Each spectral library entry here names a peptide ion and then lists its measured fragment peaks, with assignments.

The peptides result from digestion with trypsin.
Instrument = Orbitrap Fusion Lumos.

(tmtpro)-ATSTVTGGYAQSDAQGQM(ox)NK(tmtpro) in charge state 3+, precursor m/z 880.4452
136.08	31	Imm-Y
200.10	6	int. AQ
216.10	7	int. QS
226.81	16	?
226.83	76	?
278.11	7	int. GGY
297.12	6	?
305.21	11	whole tag
324.19	7	?
351.16	7	?
373.72	10	?
376.25	13	b1
382.73	9	?
384.15	7	?
388.29	15	?
402.16	16	int. AQSD
424.25	11	?
433.25	15	?
451.32	36	y1
452.76	34	?
459.19	8	?
477.30	10	b2
489.77	7	?
490.27	35	?
504.27	7	?
548.33	9	y2-NH3
564.33	15	b3
565.36	52	y2
571.80	6	?
579.34	6	?
607.32	6	?
647.37	13	b4-H2O
648.40	17	y3-CH4SO
665.38	46	b4
696.40	16	?
712.39	24	y3
736.45	8	a5
745.30	6	?
746.43	23	b5-H2O
763.44	11	?
764.45	72	b5
776.46	10	y4-CH4SO
833.47	30	y5-CH4SO
840.46	7	?
865.49	52	b6
896.47	6	?
897.48	45	y5
904.50	7	b7-H2O
922.52	20	b7
957.12	6	?
961.54	9	y6-CH4SO
978.53	10	?
979.53	100	b8
1008.51	7	y6-NH3
1096.57	13	y7
1114.61	14	a9
1142.60	38	b9
1158.60	7	?
1195.62	6	b10-H2O
1213.64	36	b10
1234.63	8	y9-CH4SO
1341.69	12	b11
1543.75	6	b13
2340.75	6	?
Assignment confidence: 0.99

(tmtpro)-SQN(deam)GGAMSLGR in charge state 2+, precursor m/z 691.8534
215.11	2	y2-NH3
226.83	6	?
230.17	4	?
232.14	1	y2
233.18	2	?
305.21	3	whole tag
328.20	2	y3-NH3
345.22	2	y3
364.25	1	a1
368.19	1	?
374.23	1	?
375.19	2	?
392.25	8	b1
402.20	1	?
410.71	2	?
415.23	2	y4-NH3
432.25	3	y4
451.32	1	?
502.29	1	b2-H2O
517.24	1	?
519.74	1	?
520.31	5	b2
538.32	5	?
546.27	1	y5-NH3
563.29	1	y5
592.40	3	?
635.33	21	b3
663.47	3	?
676.85	2	?
682.85	6	precursor-H2O++
683.34	4	precursor-NH3++
718.37	2	?
730.37	2	y8-H2O
731.35	2	y8-NH3
748.38	100	y8
774.35	1	?
792.41	1	a6
817.40	8	?
820.41	10	b6
828.37	1	?
845.39	7	y9-H2O
846.38	2	y9-NH3
863.40	15	y9
863.50	1	?
951.45	4	b7
974.43	2	y10-NH3
991.46	5	y10
1020.47	4	b8-H2O
1038.48	5	b8
1078.50	4	?
1132.51	1	?
1135.52	1	?
1150.53	4	?
1151.55	2	?
1153.53	4	?
1192.55	1	?
1204.54	9	?
1209.56	5	?
1210.56	7	?
1221.56	54	?
1225.57	9	?
1226.58	14	?
1227.58	49	?
Assignment confidence: 0.99

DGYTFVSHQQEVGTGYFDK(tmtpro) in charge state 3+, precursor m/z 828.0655
136.08	59	Imm-Y
226.81	32	?
226.83	31	?
230.17	11	?
247.11	6	?
272.87	6	?
283.14	11	?
305.21	12	whole tag
322.14	5	int. GYT
323.22	12	?
333.16	7	?
336.12	7	b3
351.17	6	?
353.16	6	int. SHQ
356.57	5	?
356.73	5	?
388.29	10	?
419.15	11	b4-H2O
437.17	10	b4
451.32	77	y1
476.98	7	?
518.24	6	b9++
523.23	7	int. HQQE
540.25	6	?
544.28	6	?
566.23	9	b5-H2O
566.29	7	?
566.35	90	y2
575.27	6	?
582.26	7	b10++
610.26	14	?
637.77	6	b11-H2O++
665.29	5	b6-H2O
700.87	7	?
709.33	13	?
713.41	100	y3
739.34	5	?
745.31	7	?
749.41	9	?
766.34	5	b14-H2O++
786.09	5	?
792.47	19	?
808.39	6	?
821.79	29	?
876.48	13	y4
889.38	6	b8-H2O
907.40	6	b8
924.42	9	?
933.50	21	y5
957.44	14	?
1034.55	6	y6
1035.45	12	b9
1073.56	7	y7-H2O
1091.57	12	y7
1151.62	16	?
1152.10	10	?
1154.62	11	?
1161.11	10	?
1162.68	10	?
1163.51	11	b10
1163.68	14	?
1292.56	26	b11
1391.62	10	b12
2339.87	5	?
Assignment confidence: 0.99